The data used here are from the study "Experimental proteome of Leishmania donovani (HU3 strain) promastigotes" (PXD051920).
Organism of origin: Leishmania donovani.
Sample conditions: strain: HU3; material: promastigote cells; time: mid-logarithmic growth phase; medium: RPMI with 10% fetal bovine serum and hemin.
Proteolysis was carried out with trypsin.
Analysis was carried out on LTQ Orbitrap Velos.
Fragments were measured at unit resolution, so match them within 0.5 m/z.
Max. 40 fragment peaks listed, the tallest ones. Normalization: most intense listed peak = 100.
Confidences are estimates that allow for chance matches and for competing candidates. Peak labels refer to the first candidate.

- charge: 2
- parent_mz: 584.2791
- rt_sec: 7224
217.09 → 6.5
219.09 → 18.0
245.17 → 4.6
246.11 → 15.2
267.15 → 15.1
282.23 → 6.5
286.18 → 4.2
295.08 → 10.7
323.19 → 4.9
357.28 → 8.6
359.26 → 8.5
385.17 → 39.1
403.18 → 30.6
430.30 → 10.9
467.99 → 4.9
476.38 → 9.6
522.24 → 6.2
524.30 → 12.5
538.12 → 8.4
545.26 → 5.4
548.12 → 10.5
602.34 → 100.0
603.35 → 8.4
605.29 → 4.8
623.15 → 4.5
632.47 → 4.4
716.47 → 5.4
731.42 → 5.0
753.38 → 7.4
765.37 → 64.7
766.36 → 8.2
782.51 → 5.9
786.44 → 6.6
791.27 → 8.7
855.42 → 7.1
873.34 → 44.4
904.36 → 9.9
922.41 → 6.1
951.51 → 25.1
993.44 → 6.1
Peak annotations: 217.09: b2, 246.11: y2, 359.26: y3, 385.17: b3-18, 403.18: b3, 430.30: y4, 476.38: y8(2+), 545.26: y5, 548.12: b4-18, 602.34: y6, 603.35: y6 iso1, 605.29: b5-18, 623.15: b5, 765.37: y7, 766.36: y7 iso1, 791.27: b7-18, 904.36: b8-18, 922.41: b8, 951.51: y8, 993.44: b9
Proposed peptides:
1. DTWYGDALAR, probability 0.99
Modified residues: none
Calculated mass: 1166.5356 Da
Precursor mass error: +6.9 ppm
Bond coverage: 8 of 9
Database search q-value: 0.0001